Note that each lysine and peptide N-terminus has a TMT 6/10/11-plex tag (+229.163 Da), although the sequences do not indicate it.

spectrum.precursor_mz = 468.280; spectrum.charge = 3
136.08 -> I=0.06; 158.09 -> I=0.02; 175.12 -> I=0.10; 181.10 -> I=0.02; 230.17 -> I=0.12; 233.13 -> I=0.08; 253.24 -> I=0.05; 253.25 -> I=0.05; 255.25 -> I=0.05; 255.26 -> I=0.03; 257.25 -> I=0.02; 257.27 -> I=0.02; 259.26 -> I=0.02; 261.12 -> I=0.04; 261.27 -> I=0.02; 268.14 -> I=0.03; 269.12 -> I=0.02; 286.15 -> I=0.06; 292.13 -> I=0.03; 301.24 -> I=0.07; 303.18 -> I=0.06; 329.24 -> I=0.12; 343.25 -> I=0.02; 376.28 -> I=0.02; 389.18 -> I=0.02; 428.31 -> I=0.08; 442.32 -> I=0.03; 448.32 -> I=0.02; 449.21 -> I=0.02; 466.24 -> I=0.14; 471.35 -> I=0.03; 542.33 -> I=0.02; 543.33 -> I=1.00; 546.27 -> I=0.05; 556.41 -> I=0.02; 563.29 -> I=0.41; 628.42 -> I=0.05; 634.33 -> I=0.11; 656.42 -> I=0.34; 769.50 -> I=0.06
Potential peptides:
- VVDLLAPYQR (confidence 0.99)
Modifications: only the fixed ones
Elemental formula: C62[13C]4H108N15[15N]O17
Theoretical neutral mass: 1401.8183 Da
Bond coverage: 9 of 9
Precursor neutral mass: 1401.818 Da
Matched peaks:
136.08 -> I=0.06 (Imm-Y); 158.09 -> I=0.02 (y1-NH3); 175.12 -> I=0.10 (y1); 181.10 -> I=0.02 (unknown); 230.17 -> I=0.12 (whole tag); 233.13 -> I=0.08 (int. PY-CO); 253.24 -> I=0.05 (unknown); 253.25 -> I=0.05 (unknown); 255.25 -> I=0.05 (unknown); 255.26 -> I=0.03 (unknown); 257.25 -> I=0.02 (unknown); 257.27 -> I=0.02 (unknown); 259.26 -> I=0.02 (unknown); 261.12 -> I=0.04 (int. PY); 261.27 -> I=0.02 (unknown); 268.14 -> I=0.03 (unknown); 269.12 -> I=0.02 (unknown); 286.15 -> I=0.06 (y2-NH3); 292.13 -> I=0.03 (int. YQ); 301.24 -> I=0.07 (a1); 303.18 -> I=0.06 (y2); 329.24 -> I=0.12 (b1); 343.25 -> I=0.02 (unknown); 376.28 -> I=0.02 (unknown); 389.18 -> I=0.02 (int. PYQ); 428.31 -> I=0.08 (b2); 442.32 -> I=0.03 (unknown); 448.32 -> I=0.02 (unknown); 449.21 -> I=0.02 (y3-NH3); 466.24 -> I=0.14 (y3); 471.35 -> I=0.03 (unknown); 542.33 -> I=0.02 (unknown); 543.33 -> I=1.00 (b3); 546.27 -> I=0.05 (y4-NH3); 556.41 -> I=0.02 (unknown); 563.29 -> I=0.41 (y4); 628.42 -> I=0.05 (a4); 634.33 -> I=0.11 (y5); 656.42 -> I=0.34 (b4); 769.50 -> I=0.06 (b5)

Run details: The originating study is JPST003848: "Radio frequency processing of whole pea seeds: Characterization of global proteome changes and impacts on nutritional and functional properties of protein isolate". Derived from Lathyrus oleraceus subsp. oleraceus. Experimental condition: material: seed protein isolate. Digestion of the proteins employed trypsin. Acquisition instrument: Q Exactive.